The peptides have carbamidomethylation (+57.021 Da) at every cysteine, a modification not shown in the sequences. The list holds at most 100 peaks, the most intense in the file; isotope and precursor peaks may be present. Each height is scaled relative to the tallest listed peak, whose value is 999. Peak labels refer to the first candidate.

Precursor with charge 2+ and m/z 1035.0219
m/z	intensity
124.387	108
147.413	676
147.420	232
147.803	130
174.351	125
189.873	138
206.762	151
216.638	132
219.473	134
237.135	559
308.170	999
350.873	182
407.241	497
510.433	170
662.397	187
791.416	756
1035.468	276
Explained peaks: 791.42 y7 | 237.14 b2 | 308.17 b3 | 407.24 b4 | 662.40 b7
Ranked matches:
#1 VHAVVGVLGDDTDPMVSVMK (90%)
Mods: none | Elemental formula: C89H149N23O29S2 | Calculated monoisotopic mass: 2068.0333 Da | Share of listed intensity explained: 55% | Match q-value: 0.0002 | Precursor neutral mass: 2068.029 Da

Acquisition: The study's record names Spodoptera frugiperda and Trichoplusia ni. Proteins were proteolysed with trypsin. Where isotope peaks gave a fragment's charge, it was converted to its singly charged m/z.